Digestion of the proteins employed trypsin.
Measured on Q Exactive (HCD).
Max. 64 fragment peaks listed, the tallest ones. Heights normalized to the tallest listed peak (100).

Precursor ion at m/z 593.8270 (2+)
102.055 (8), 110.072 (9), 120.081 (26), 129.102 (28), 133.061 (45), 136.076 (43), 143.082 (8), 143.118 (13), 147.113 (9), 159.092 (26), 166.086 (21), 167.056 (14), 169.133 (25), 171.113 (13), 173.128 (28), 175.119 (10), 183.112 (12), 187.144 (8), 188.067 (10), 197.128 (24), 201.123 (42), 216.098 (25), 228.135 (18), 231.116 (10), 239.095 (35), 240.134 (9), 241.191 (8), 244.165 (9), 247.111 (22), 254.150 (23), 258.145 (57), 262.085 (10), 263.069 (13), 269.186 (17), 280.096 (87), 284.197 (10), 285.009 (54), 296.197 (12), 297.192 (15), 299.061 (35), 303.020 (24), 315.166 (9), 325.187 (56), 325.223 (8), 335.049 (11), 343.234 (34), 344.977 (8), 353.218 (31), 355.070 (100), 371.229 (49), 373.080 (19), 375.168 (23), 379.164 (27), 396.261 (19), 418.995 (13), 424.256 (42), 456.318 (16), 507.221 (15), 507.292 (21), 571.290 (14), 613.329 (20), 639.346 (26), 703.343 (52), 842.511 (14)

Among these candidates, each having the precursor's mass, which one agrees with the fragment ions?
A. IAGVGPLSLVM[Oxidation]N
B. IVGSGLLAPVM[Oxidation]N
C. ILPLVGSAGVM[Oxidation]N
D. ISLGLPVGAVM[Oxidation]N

The answer is D, ISLGLPVGAVM[Oxidation]N. The b and y ions that match come to 3 for A, 3 for B, 4 for C and 7 for D.

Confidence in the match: secure, 99%
Fragment assignments: 133.061: y(1) | 173.128: a(2) | 183.112: b(2)-H2O | 201.123: b(2) | 216.098: y(2)-CH4SO | 228.135: VGA internal | 240.134: SLG-H2O internal | 254.150: PVG internal | 258.145: SLG internal | 262.085: y(2)-H2O | 263.069: y(2)-NH3 | 280.096: y(2) | 284.197: LGL internal | 296.197: b(3)-H2O | 315.166: y(3)-CH4SO | 325.187: PVGA internal | 343.234: a(4) | 353.218: b(4)-H2O | 371.229: b(4) | 375.168: GAVM[Oxidation] internal | 379.164: y(3) | 424.256: PVGAV internal | 507.221: y(5) | 571.290: PVGAVM[Oxidation] internal | 639.346: y(7)-CH4SO | 703.343: y(7)